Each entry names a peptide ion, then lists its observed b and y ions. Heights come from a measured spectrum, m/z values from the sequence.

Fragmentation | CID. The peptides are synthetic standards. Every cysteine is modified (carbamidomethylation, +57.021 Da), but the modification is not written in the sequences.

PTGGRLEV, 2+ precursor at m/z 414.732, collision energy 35
199.108|240 b2+
291.672|10 b6++
356.193|340 b7++
366.206|20 y7++
469.252|10 b5+
573.336|40 y5+
582.336|20 b6+
630.357|999 y6+
711.378|60 b7+
731.405|450 y7+

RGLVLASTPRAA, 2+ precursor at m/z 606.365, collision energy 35
214.130|20 b2+
317.193|40 y3+
327.214|91 b3+
393.727|20 y8++
414.246|151 y4+
426.282|91 b4+
443.261|50 y9++
448.272|20 b9++
499.803|81 y10++
515.294|50 y5+
526.322|999 b10++
528.314|40 y11++
539.366|222 b5+
561.841|282 b11++
610.404|91 b6+
673.363|172 y7+
697.436|131 b7+
786.447|182 y8+
798.483|696 b8+
885.515|151 y9+
895.536|61 b9+
998.599|101 y10+
1055.621|282 y11+

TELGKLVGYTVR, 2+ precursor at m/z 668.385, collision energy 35
231.098|100 b2+
274.187|20 y2+
344.182|70 b3+
375.235|90 y3+
401.203|40 b4+
468.287|100 y8++
496.798|150 y9++
529.298|130 b5+
538.298|150 y4+
553.340|999 y10++
595.320|849 y5+
617.861|40 y11++
642.382|320 b6+
694.388|789 y6+
741.451|320 b7+
798.472|60 b8+
807.472|949 y7+
935.567|130 y8+
961.535|50 b9+
992.589|360 y9+
1062.583|20 b10+
1105.673|100 y10+
1161.651|50 b11+

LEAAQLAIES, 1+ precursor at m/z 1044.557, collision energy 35
314.171|175 b3+
385.208|70 b4+
513.267|210 b5+
532.298|140 y5+
626.351|824 b6+
660.356|158 y6+
697.388|999 b7+
731.393|88 y7+
802.430|175 y8+
931.473|140 y9+
939.515|35 b9+

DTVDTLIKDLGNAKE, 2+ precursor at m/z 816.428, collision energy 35
276.155|120 y2+
316.150|70 b3+
347.193|80 y3+
431.177|90 b4+
443.748|50 b8++
461.235|70 y4+
494.277|110 y9++
501.261|20 b9++
518.257|260 y5+
532.225|170 b5+
550.819|20 y10++
557.803|20 b10++
586.314|20 b11++
601.343|589 y11++
631.341|889 y6+
643.335|60 b12++
645.309|280 b6+
658.856|300 y12++
678.854|140 b13++
708.391|230 y13++
742.901|40 b14++
746.368|639 y7+
758.393|789 b7+
874.463|999 y8+
886.488|60 b8+
987.547|919 y9+
1001.515|909 b9+
1100.631|340 y10+
1114.599|380 b10+
1171.620|110 b11+
1201.679|210 y11+
1285.663|140 b12+
1316.706|240 y12+
1356.701|290 b13+
1415.774|30 y13+
1484.796|10 b14+

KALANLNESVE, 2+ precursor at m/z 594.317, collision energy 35
200.139|21 b2+
247.129|187 y2+
313.223|73 b3+
334.161|94 y3+
384.261|187 b4+
427.740|52 b8++
463.203|250 y4+
471.256|416 b9++
498.303|416 b5+
520.790|968 b10++
577.246|302 y5+
611.388|177 b6+
690.330|73 y6+
725.430|146 b7+
804.373|125 y7+
854.473|250 b8+
875.411|94 y8+
941.505|635 b9+
988.495|52 y9+
1040.573|999 b10+
1059.532|42 y10+